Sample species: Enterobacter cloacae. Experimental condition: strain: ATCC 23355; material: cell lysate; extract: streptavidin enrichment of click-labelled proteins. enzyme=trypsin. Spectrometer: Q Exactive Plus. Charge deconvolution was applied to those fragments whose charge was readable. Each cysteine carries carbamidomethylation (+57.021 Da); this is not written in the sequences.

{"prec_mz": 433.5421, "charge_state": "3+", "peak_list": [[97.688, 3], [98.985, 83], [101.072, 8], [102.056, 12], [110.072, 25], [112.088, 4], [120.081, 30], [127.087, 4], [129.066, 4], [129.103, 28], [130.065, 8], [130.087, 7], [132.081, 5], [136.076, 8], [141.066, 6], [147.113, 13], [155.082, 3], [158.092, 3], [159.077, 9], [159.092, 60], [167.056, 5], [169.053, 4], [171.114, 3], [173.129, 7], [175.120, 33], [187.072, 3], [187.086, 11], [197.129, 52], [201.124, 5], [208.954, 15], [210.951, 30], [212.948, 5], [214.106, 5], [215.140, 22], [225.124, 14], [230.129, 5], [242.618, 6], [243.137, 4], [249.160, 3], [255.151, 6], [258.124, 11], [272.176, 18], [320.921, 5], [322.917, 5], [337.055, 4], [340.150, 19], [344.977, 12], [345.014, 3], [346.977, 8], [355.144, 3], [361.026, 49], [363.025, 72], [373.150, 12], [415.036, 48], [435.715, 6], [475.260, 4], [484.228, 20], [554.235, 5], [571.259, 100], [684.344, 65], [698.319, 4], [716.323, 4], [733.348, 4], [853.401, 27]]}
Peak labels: 102.056 a1, 110.072 Imm-H, 112.088 Imm-R-NH3, 158.092 y1-NH3, 159.092 Imm-W, 175.120 y1, 214.106 y3²⁺, 215.140 a2, 225.124 b2-H2O, 242.618 y4²⁺, 243.137 b2, 340.150 b3-H2O, 373.150 int(DAW), 435.715 y7²⁺, 484.228 y4, 554.235 y5-NH3, 571.259 y5, 684.344 y6, 853.401 y7-NH3
Top candidate: ELDAWLSGHDR (prob. 99%)
Chemical formula: C56H83N17O19
Precursor error: -0.5 ppm
Intensity explained: 41%
Cleavages seen: 7 of 10
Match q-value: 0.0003
Observed mass: 1297.604 Da
Residues the ladder does not order: E1-L2, D3-A4, H9-D10